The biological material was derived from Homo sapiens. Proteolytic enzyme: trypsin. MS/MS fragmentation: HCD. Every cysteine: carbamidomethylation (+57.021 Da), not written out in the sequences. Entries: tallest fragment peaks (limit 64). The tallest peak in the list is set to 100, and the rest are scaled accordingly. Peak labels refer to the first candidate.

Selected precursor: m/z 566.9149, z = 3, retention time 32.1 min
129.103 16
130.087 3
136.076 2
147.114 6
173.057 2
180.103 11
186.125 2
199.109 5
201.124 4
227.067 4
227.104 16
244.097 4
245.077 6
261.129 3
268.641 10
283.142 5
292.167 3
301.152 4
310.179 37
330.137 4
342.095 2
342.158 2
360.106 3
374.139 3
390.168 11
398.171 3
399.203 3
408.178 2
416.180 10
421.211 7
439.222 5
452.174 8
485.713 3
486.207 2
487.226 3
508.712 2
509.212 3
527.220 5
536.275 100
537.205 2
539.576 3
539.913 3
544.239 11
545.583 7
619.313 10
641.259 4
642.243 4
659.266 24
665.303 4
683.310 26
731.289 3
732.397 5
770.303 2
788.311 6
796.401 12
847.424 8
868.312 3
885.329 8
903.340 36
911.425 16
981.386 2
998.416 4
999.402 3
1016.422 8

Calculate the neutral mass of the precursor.
1697.723 Da, obtained as 3 × (m/z − 1.00728).

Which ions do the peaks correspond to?
y4	536.275
y2	310.179
b8	903.340
y5	683.310
b6	659.266
internal PE	227.104
y7	911.425
y1-18	129.103
y6	796.401
internal PEY	390.168
b5	544.239
y4(2+)	268.641
b4	416.180
y5-64	619.313
b9	1016.422
y7-64	847.424
b8(2+)	452.174
b8-18	885.329
y3-18	421.211
precursor-64(3+)	545.583
y1	147.114
b7	788.311
internal DE	245.077
y6-64	732.397
y3	439.222
b3-18	283.142
internal PE-28	199.109
b6-17	642.243
b6-18	641.259
b3	301.152
y5-18	665.303
b6(2+)	330.137
internal DE-18	227.067
b9-18	998.416
b4-18	398.171
internal M[Oxidation]PE	374.139
y2-18	292.167
y1-17	130.087
b9-17	999.402
internal DED	360.106
internal LM[Oxidation]	261.129
internal LM[Oxidation]PE	487.226
b2	173.057
b7-18	770.303
internal M[Oxidation]PEY	537.205
b9(2+)	508.712
Imm-Y	136.076
internal GK	186.125
y5(2+)	342.158
internal DED-18	342.095

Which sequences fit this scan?
DGKDQDEDLM[Oxidation]PEYK [confident, 99%]

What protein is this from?
Erythroid membrane-associated protein (ERMAP, Q96PL5), residues 82 to 95.

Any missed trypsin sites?
1 left uncut: after K3.

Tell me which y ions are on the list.
y1, y2, y3, y4, y5, y6 and y7.